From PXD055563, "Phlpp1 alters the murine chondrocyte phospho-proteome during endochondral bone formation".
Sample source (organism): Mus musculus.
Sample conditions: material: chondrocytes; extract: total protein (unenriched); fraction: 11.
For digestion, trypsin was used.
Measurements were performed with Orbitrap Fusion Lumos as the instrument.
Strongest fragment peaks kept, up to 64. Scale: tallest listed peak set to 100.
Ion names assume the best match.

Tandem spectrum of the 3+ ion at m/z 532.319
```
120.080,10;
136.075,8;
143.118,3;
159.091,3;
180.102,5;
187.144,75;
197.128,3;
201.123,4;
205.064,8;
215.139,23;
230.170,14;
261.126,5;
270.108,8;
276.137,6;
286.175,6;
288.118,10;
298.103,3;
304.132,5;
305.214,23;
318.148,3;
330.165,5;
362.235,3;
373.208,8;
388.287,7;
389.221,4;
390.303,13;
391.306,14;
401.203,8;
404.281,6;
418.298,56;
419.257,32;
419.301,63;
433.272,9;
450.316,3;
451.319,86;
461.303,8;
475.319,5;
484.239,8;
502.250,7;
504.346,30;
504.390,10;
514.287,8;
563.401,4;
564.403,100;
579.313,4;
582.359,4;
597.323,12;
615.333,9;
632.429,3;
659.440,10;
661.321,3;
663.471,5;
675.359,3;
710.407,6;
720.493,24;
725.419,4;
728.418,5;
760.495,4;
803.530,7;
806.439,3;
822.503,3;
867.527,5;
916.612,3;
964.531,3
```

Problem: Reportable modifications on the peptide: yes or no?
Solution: Yes, the following: oxidation on M8 and a TMTpro tag on K12.

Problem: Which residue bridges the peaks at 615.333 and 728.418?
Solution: The gap equals 113.085 and corresponds to leucine or isoleucine (L/I), which has a residue mass of 113.084.

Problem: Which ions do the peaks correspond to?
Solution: {"a2": 187.144, "b2-H2O": 197.128, "M[Oxidation]G internal": 205.064, "b2": 215.139, "LM[Oxidation] internal": 261.126, "ATD-H2O internal": 270.108, "b3": 286.175, "ATD internal": 288.118, "M[Oxidation]GV internal": 304.132, "cleaved tag": 305.214, "LM[Oxidation]G internal": 318.148, "TDI internal": 330.165, "LATD internal": 401.203, "y1": 451.319, "b5-H2O": 484.239, "b5": 502.250, "y2": 564.403, "b6-H2O": 597.323, "b6": 615.333, "y3": 663.471, "b7-H2O": 710.407, "y4": 720.493, "b7": 728.418, "y5-CH4SO": 803.530, "y5": 867.527, "y6-CH4SO": 916.612}

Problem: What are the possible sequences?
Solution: TLATDILM[Oxidation]GVLK[TMTpro]
ID confidence: 99%

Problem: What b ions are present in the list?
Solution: b2, b3, b5, b6 and b7.

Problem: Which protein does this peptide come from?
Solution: ATP-dependent RNA helicase DHX15 (Dhx15, O35286), residues 266 to 277.

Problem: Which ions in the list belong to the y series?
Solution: y1, y2, y3, y4 and y5.